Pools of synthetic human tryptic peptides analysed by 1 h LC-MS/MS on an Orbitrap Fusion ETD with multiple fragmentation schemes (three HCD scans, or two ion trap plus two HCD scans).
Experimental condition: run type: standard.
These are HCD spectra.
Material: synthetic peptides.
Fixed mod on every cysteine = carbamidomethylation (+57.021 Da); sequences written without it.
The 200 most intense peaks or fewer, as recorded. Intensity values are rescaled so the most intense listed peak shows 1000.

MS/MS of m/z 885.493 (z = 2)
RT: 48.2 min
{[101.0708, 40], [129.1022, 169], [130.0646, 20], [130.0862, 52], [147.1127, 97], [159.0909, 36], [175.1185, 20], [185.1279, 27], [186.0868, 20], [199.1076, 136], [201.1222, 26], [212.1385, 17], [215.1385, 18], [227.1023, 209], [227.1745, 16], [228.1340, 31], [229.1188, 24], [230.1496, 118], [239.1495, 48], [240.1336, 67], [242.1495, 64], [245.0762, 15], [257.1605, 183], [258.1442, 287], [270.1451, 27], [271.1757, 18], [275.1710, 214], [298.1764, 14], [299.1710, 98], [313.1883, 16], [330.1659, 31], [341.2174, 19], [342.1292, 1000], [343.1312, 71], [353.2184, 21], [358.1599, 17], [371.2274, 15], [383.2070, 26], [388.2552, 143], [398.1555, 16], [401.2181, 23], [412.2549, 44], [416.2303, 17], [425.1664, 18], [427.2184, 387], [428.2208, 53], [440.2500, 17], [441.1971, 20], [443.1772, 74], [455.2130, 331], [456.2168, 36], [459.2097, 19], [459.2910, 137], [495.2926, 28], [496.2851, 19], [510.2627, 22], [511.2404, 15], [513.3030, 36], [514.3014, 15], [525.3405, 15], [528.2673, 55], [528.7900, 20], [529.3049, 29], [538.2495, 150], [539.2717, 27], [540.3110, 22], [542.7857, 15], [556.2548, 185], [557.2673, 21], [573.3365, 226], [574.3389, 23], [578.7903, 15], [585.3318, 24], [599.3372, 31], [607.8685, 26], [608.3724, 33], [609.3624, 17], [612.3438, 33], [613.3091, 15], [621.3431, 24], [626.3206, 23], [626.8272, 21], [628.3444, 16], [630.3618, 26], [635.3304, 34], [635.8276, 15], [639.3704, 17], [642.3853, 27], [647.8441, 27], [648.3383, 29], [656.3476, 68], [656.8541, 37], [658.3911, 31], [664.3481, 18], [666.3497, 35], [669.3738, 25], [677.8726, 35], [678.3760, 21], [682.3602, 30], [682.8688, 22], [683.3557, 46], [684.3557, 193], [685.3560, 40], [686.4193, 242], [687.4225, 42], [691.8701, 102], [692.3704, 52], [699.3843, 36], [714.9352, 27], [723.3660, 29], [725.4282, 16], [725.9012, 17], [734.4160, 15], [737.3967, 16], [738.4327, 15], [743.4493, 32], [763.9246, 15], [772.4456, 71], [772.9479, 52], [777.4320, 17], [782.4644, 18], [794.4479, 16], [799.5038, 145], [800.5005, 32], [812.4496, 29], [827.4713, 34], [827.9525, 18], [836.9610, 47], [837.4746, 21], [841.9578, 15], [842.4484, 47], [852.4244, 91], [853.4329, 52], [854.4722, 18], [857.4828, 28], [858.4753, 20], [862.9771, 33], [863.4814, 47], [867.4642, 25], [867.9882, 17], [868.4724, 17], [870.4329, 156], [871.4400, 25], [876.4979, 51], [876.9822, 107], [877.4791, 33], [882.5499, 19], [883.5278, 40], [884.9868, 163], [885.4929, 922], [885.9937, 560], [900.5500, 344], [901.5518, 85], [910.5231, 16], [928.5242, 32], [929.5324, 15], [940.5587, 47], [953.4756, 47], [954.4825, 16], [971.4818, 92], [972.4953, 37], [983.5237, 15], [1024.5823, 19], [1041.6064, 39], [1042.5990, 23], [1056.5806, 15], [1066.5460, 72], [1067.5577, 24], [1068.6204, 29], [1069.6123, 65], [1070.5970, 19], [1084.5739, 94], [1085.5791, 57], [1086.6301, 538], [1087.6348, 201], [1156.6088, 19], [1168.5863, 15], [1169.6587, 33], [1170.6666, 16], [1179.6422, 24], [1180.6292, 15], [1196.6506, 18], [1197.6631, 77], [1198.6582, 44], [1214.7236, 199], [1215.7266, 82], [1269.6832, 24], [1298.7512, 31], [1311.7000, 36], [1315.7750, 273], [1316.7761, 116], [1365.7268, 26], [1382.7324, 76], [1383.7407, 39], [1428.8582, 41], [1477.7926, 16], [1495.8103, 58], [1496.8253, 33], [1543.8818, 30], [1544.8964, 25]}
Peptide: PEDITKWTILNALQK (99%)
Neutral mass: 1768.971 Da
Explained peaks: 101.0708 imm. Q, 129.1022 y1-H2O, 130.0862 y1-NH3, 147.1127 y1, 159.0909 imm. W, 185.1279 int. AL, 186.0868 int. NA, 199.1076 a2, 201.1222 int. DI-CO, 212.1385 int. TK-H2O, 215.1385 int. IT, 227.1023 b2, 227.1745 int. IL, 228.1340 int. LN, 229.1188 int. DI, 230.1496 int. TK, 242.1495 int. LQ, 245.0762 int. ED, 257.1605 y2-H2O, 258.1442 y2-NH3, 275.1710 y2, 299.1710 int. LNA, 313.1883 int. ALQ, 330.1659 int. DIT, 341.2174 int. ILN, 342.1292 b3, 343.1312 b3 iso1, 358.1599 int. EDI, 371.2274 y3-NH3, 383.2070 int. WTI-H2O, 388.2552 y3, 401.2181 int. WTI, 412.2549 int. ILNA, 416.2303 int. TKW, 427.2184 a4, 428.2208 a4 iso1, 455.2130 b4, 456.2168 b4 iso1, 459.2097 int. EDIT, 459.2910 y4, 514.3014 int. WTIL, 538.2495 b5-H2O, 542.7857 b9++, 573.3365 y5, 574.3389 y5 iso1, 607.8685 y10++, 608.3724 y10++ iso1, 647.8441 b11-NH3++, 656.3476 b11++, 656.8541 b11++ iso1, 658.3911 y11++, 666.3497 b6-H2O, 683.3557 b12-NH3++, 684.3557 b6, 685.3560 b6 iso1, 686.4193 y6, 687.4225 y6 iso1, 691.8701 b12++, 692.3704 b12++ iso1, 714.9352 y12++, 763.9246 y13-NH3++, 772.4456 y13++, 772.9479 y13++ iso1, 799.5038 y7, 800.5005 y7 iso1, 836.9610 y14++, 852.4244 b7-H2O, 853.4329 b7-H2O iso1, 870.4329 b7, 871.4400 b7 iso1, 876.9822 p-NH3++, 877.4791 p-NH3++ iso1, 883.5278 y8-NH3, 885.4929 p++, 885.9937 p++ iso1, 900.5500 y8, 901.5518 y8 iso1, 953.4756 b8-H2O, 954.4825 b8-H2O iso1, 971.4818 b8, 1066.5460 b9-H2O, 1067.5577 b9-H2O iso1, 1068.6204 y9-H2O, 1069.6123 y9-NH3, 1084.5739 b9, 1085.5791 b9 iso1, 1086.6301 y9, 1087.6348 y9 iso1, 1179.6422 b10-H2O, 1180.6292 b10-NH3, 1214.7236 y10, 1215.7266 y10 iso1, 1298.7512 y11-NH3, 1311.7000 b11, 1315.7750 y11, 1316.7761 y11 iso1, 1382.7324 b12, 1383.7407 b12 iso1, 1428.8582 y12, 1477.7926 b13-H2O, 1495.8103 b13, 1496.8253 b13 iso1, 1543.8818 y13, 1544.8964 y13 iso1